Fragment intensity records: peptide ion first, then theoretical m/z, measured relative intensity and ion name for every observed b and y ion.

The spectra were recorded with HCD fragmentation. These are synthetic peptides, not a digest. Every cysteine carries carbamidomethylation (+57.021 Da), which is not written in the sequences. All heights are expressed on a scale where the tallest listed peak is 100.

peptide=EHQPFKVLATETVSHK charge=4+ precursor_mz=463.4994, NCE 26
147.113  16% = y1
235.640  12% = y4++
267.109  22% = b2
284.172  14% = y2
286.164  25% = y5++
371.204  69% = y3
395.167  24% = b3
401.209  10% = y7++
433.730  4% = b7++
436.727  4% = y8++
470.272  51% = y4
486.277  18% = y13+++
490.272  24% = b8++
493.269  10% = y9++
525.790  16% = b9++
568.962  6% = b15+++
571.320  100% = y5
576.314  14% = b10++
639.289  12% = b5
640.835  10% = b11++
700.362  24% = y6
801.410  8% = y7
872.447  6% = y8

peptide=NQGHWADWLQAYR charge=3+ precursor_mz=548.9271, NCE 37
175.119  29% = y1
243.109  6% = b2
300.130  1% = b3
338.182  14% = y2
405.170  1% = b7++
409.219  40% = y3
437.189  12% = b4
498.210  1% = b8++
537.278  100% = y4
623.268  9% = b5
650.362  33% = y5
694.306  6% = b6
809.333  24% = b7
836.441  11% = y6
951.468  8% = y7
995.412  10% = b8
1022.505  6% = y8
1108.496  1% = b9
1208.585  5% = y9

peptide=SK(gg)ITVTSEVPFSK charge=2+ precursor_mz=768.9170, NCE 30
147.113  8% = y1
234.145  10% = y2
330.177  31% = b2
381.213  5% = y3
443.261  43% = b3
478.266  100% = y4
544.309  9% = b4
577.334  12% = y5
643.377  11% = b5
706.377  5% = y6
793.409  20% = y7
894.457  47% = y8
960.500  8% = b8
993.525  30% = y9
1059.568  13% = b9
1094.573  67% = y10
1207.657  44% = y11

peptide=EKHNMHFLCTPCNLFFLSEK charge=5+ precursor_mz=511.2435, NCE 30
147.113  32% = y1
258.145  18% = b2
276.155  11% = y2
312.174  5% = y5++
363.187  75% = y3
385.708  4% = y6++
389.177  4% = b6++
462.711  14% = b7++
476.271  64% = y4
519.253  25% = b8++
594.934  4% = b14+++
599.268  33% = b9++
623.340  100% = y5
627.813  25% = y10++
649.792  95% = b10++
698.318  12% = b11++
770.408  78% = y6
777.346  4% = b6
778.334  29% = b12++
835.355  46% = b13++
891.897  13% = b14++
924.414  3% = b7
1298.577  3% = b10

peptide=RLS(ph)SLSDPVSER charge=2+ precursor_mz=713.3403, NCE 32
175.119  12% = y1
270.192  5% = b2
391.194  3% = y3
587.315  100% = y5
637.307  2% = b5
789.374  3% = y7
839.366  15% = b7
902.458  3% = y8
989.490  9% = y9

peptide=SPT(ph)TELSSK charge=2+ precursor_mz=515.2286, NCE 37
147.113  38% = y1
185.092  90% = b2
234.145  52% = y2
321.177  83% = y3
332.679  7% = y6++
366.106  9% = b3
434.261  65% = y4
467.154  2% = b4
471.713  43% = y8++
563.304  48% = y5
596.196  6% = b5
664.351  100% = y6

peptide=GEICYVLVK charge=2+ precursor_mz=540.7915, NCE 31
147.113  19% = y1
187.071  36% = b2
246.181  15% = y2
300.155  8% = b3
359.265  21% = y3
391.217  5% = y6++
447.760  17% = y7++
458.334  12% = y4
621.397  45% = y5
722.318  2% = b6
781.428  100% = y6
894.512  40% = y7

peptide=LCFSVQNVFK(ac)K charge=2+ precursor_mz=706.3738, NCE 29
147.113  22% = y1
274.122  80% = b2
317.218  33% = y2
421.190  6% = b3
464.287  43% = y3
508.222  4% = b4
563.355  15% = y4
649.832  12% = y10++
677.398  25% = y5
805.457  36% = y6
904.525  23% = y7
991.557  59% = y8
1138.625  100% = y9
1298.656  5% = y10

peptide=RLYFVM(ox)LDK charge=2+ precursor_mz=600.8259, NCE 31
147.113  77% = y1
262.140  89% = y2
340.200  8% = b5++
375.224  45% = y3
413.718  25% = b6++
433.256  13% = b3
522.259  14% = y4
580.324  47% = b4
679.393  100% = b5
826.428  65% = b6
939.512  28% = b7
1054.539  53% = b8